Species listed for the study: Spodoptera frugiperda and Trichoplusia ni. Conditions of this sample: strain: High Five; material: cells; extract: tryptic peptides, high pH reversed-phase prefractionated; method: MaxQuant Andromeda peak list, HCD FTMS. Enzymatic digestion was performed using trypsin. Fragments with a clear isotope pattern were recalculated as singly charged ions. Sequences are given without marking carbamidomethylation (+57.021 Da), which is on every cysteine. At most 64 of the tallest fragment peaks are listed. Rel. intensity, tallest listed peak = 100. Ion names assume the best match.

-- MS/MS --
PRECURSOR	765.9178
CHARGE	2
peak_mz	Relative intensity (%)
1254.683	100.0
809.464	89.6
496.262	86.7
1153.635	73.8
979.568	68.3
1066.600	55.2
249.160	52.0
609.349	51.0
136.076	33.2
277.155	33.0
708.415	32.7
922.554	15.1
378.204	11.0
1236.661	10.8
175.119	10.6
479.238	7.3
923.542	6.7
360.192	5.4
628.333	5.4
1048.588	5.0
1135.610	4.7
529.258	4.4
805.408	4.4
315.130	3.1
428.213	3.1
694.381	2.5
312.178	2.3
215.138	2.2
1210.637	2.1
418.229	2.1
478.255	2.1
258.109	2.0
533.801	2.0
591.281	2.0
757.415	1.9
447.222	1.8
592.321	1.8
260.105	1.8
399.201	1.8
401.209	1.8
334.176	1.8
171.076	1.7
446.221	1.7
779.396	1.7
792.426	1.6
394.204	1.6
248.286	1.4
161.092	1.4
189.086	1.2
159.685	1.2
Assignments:
y_1 175.119
y_2 312.178
y_4 496.262
y_5 609.349
y_6 708.415
y_7 809.464
y_8 922.554
y_9 979.568
y_10 1066.600
y_10++ 533.801
y_11 1153.635
y_12 1254.683
b_2 277.155
b_3 378.204
y_4-H2O 478.255
y_4-NH3 479.238
y_5-NH3 592.321
y_10-H2O 1048.588
y_12-H2O 1236.661
b_3-H2O 360.192
b_4-H2O 447.222
b_6-H2O 591.281
b_8-H2O 805.408
a_2 249.160
internal TS-CO 161.092
internal TS-H2O 171.076
internal TS 189.086
internal LT 215.138
imm. Y 136.076
Possible identities:
1) YLTSSGLTVLPSHR (0.99)
PTMs: none | Chemical formula: C68H111N19O21 | Precursor error: +0.6 ppm | Bonds covered: 11 of 13 | Precursor neutral mass: 1529.821 Da